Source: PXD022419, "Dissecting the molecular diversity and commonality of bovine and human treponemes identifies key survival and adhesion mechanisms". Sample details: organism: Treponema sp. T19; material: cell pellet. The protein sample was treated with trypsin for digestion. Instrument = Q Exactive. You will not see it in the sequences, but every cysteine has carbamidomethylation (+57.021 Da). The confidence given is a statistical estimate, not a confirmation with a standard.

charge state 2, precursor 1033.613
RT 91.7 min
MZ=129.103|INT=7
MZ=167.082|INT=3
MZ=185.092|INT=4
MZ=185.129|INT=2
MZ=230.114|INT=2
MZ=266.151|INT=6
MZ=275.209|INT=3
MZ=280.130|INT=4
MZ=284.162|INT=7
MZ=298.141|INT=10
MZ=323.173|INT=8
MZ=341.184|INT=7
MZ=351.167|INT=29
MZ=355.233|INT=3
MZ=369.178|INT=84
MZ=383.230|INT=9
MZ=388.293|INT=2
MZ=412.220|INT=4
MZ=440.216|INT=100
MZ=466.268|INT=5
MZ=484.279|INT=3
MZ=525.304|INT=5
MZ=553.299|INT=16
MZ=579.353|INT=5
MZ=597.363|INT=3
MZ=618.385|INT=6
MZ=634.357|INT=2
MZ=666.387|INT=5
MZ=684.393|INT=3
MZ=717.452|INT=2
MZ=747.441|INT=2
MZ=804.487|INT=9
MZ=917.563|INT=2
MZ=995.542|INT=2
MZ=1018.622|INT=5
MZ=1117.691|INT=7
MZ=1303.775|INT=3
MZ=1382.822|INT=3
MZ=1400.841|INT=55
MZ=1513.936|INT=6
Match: [Gln->pyro-Glu]-QVSAAILPSVVTLSVTEIKK, 99%
Monoisotopic mass: 2065.2035 Da
Bonds covered: 14 of 19
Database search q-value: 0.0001
From protein: Peptidase Do (HMPREF9195_00535, A0AA87NSB3)
Order taken from the database: Q1-S3, S9-V10, T16-E17
Matched peaks:
y1-H2O: 129.103
internal PS-H2O: 167.082
internal PS: 185.092
internal AI: 185.129
internal SAA: 230.114
internal PSV-H2O: 266.151
y2: 275.209
b3-H2O: 280.130
internal PSV: 284.162
b3: 298.141
a4: 341.184
b4-H2O: 351.167
b4: 369.178
internal PSVV: 383.230
y3: 388.293
a5: 412.220
b5: 440.216
internal PSVVT: 484.279
a6: 525.304
b6: 553.299
internal PSVVTL: 597.363
y5: 618.385
b7: 666.387
y6: 717.452
y7: 804.487
y8: 917.563
y9: 1018.622
y10: 1117.691
y12: 1303.775
y13-H2O: 1382.822
y13: 1400.841
y14: 1513.936